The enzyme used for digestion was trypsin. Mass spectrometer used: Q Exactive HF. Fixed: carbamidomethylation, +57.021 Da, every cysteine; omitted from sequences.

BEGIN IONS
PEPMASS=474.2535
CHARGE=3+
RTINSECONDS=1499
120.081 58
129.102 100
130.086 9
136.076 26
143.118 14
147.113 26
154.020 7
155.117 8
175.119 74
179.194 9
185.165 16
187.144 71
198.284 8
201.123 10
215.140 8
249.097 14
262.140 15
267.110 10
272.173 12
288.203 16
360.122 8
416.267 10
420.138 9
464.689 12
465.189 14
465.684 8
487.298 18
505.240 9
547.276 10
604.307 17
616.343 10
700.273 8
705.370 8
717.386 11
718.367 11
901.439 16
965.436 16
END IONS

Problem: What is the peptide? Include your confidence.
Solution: TILKDM[+15.9949]SEAGLAR - 99%

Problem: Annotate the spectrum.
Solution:
175.12  y1
187.14  a2
215.14  b2
416.27  y4
487.30  y5
547.28  y10^2
616.34  y6
718.37  b6
901.44  y9-CH4SO
965.44  y9

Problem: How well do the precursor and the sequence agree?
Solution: By calculation the m/z is 474.2537, which means an error of -0.3 ppm.

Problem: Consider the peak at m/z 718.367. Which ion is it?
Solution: You are looking at b6 at m/z 718.367, which corresponds to the first 6 residues (TILKDM), charge 1+.

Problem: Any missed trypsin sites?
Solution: 1, located after K4.

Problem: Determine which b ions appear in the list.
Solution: b2 and b6.